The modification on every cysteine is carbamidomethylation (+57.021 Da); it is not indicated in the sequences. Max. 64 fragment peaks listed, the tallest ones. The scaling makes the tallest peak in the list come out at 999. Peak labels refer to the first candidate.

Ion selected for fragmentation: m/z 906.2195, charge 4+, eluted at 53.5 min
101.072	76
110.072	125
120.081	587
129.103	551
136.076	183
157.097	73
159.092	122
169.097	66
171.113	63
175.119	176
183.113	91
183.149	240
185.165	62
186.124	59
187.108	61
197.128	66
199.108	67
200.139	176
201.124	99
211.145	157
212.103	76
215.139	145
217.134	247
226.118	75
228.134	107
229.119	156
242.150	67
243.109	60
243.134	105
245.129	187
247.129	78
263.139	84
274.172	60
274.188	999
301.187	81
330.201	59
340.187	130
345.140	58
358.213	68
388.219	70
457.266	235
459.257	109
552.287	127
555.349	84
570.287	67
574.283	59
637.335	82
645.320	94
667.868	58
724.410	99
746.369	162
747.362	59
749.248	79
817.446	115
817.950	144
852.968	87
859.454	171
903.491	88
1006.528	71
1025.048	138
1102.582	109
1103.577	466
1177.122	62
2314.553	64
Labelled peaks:
- immonium Q, 101.072
- immonium H, 110.072
- immonium F, 120.081
- a2, 129.103
- b2, 157.097
- immonium W, 159.092
- y1, 175.119
- y2, 274.188
- b6, 570.287
- y13++, 667.868
- y14++, 724.410
- y15++, 817.446
- y15++ iso1, 817.950
- y16++, 852.968
- y17++, 903.491
- y21++, 1102.582
Proposed peptide: VGLNGEVANSGSSVFGVNQTAWLAAAAIHSARPDVR 90%
Formula: C157H249N49O50 | Monoisotopic mass: 3620.8448 Da | Explained intensity: 39% | Cleavages seen: 10 of 35 | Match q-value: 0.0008 | Precursor neutral mass: 3620.849 Da | Order not shown by the fragments: V1-G2, L3-E6, V7-F15, G16-Q19, A24-D34

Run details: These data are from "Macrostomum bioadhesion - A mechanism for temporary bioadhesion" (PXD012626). The sample was taken from Macrostomum lignano. Sample conditions: strain: DV1. Digestion protease: trypsin. The measurements used Q Exactive as the mass spectrometer and HCD for fragmentation.